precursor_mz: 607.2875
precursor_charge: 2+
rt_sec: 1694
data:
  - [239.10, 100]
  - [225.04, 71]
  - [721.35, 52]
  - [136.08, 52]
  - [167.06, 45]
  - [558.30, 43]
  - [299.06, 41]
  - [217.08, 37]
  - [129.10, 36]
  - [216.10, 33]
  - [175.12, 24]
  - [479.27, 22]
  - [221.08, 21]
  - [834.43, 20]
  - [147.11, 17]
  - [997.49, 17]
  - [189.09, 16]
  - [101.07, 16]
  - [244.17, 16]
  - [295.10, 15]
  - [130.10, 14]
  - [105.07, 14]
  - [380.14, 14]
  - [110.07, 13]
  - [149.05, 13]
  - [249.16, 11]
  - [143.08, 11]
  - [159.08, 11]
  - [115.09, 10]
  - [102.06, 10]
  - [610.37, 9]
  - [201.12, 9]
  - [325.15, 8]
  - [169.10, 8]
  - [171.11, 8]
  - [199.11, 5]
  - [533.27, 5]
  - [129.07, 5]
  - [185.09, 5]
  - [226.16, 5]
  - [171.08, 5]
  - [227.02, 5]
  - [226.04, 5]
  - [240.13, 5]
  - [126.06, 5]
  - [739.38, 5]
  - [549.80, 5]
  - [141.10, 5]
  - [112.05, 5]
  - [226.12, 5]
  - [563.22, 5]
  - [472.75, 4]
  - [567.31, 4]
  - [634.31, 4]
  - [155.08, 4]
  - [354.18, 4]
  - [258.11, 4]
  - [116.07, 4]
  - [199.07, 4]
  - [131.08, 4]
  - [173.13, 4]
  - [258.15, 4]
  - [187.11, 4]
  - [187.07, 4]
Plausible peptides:
- SEYISTEQTR	very high
Modified residues: none | Calculated mass: 1212.5622 Da | Matched intensity: 27% | Bond coverage: 6 of 9 | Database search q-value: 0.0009 | Taxon: Drosophila melanogaster | Observed mass: 1212.560 Da
Marked peaks:
mz,ion
101.07,imm Q
102.06,imm E
136.08,imm Y
175.12,y1
189.09,a2
199.07,b2-H2O
217.08,b2
380.14,b3
533.27,y4
634.31,y5
721.35,y6
834.43,y7
997.49,y8

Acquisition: Sample from Drosophila melanogaster. Proteins were cut into peptides with trypsin. Mass spectrometer: Q Exactive. Fragmentation method: HCD.